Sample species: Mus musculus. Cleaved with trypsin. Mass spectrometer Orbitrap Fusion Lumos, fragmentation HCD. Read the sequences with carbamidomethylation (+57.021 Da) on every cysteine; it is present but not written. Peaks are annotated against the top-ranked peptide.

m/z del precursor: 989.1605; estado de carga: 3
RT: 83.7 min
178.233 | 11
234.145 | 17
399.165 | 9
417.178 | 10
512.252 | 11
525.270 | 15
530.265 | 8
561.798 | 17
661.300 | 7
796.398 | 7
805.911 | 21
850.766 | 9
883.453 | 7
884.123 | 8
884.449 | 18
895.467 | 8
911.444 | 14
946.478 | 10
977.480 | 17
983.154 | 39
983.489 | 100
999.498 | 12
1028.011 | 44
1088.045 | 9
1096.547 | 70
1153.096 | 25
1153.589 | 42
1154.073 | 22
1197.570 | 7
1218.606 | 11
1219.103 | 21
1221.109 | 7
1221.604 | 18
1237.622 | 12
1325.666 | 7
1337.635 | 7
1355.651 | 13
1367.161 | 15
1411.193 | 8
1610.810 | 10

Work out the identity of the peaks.
parent-17^3 (983.489), y19^2 (1096.547), y18^2 (1028.011), y20^2+i (1153.589), parent-18^3 (983.154), y20^2 (1153.096), y21^2+i (1219.103), y13^2 (805.911), b21^2+i (1221.604), y9^2 (561.798), b17-18^2 (977.480), y2 (234.145), y4 (525.270), b7 (911.444), b12 (1355.651), y17^2 (999.498), y10 (1237.622), y21^2 (1218.606), b4-18 (512.252), y13 (1610.810), b3 (417.178), y19-17^2 (1088.045), b3-18 (399.165), b4 (530.265), y7 (895.467), y6 (796.398), b12-18 (1337.635), b5 (661.300), y23^2 (1325.666), b21^2 (1221.109), a7 (883.453), b10 (1197.570)

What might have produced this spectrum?
EWTLMLHGTQSAPYIDQVVRDYQSK [0.99]

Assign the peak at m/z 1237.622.
Ion y10 is the peak at m/z 1237.622: the last 10 residues (DQVVRDYQSK), charge 1+.

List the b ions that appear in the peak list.
b3, b4, b5, b7, b10, b12 and b21.